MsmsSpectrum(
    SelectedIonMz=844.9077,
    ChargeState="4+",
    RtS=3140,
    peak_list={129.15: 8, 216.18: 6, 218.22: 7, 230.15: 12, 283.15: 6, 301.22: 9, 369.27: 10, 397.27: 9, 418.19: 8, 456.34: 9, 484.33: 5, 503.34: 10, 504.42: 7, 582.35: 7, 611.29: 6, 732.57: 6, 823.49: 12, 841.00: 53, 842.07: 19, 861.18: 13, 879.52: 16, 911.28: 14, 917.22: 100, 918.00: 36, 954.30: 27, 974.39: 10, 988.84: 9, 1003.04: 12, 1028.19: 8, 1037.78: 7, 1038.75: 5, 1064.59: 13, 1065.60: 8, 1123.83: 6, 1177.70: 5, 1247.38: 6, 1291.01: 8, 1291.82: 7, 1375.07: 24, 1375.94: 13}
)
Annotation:
* 218.22 = y2
* 503.34 = y5
* 879.52 = y9
* 1064.59 = y11
* 1177.70 = y12
* 1037.78 = y20(2+)
* 1247.38 = y24(2+)
* 1291.01 = y25(2+)
* 861.18 = y25(3+)
* 1375.07 = y27(2+)
* 988.84 = y29(3+)
* 230.15 = b2
* 301.22 = b3
* 129.15 = y1-18
* 283.15 = b3-18
* 397.27 = b4-17
* 484.33 = b5-17
* 611.29 = b6-18
* 917.22 = y27(3+) or y18-17(2+)
* 1065.60 = y11 isotope
Candidates, best first:
#1 QTAISQPASGNTFSHHSMVSMLGKGFGDVGEAK (very likely)
Theoretical neutral mass: 3375.5976 Da | Mass error: +1.2 ppm | Share of listed intensity explained: 51% | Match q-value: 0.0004 | Protein match: Ubiquitin-associated protein 2-like (UBAP2L, Q14157) | Location: 321-353 | Order not fixed by the main ion series: Q1-T2, S5-Q6, P7-A8, G10-F13, S14-M21, G23-K24, G25-D28, V29-E31, A32-K33

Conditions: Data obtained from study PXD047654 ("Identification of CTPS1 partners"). Source organism: Homo sapiens. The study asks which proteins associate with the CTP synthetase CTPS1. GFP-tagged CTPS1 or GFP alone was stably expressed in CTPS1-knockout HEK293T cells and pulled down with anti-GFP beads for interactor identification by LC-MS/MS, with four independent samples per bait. The sample: strain: HEK293T; material: cells; extract: GFP-Trap immunoprecipitate, on-bead tryptic digest. The proteins had been digested by trypsin. Instrument: Orbitrap Fusion, HCD. MS2 resolution: low (0.5 m/z tolerance).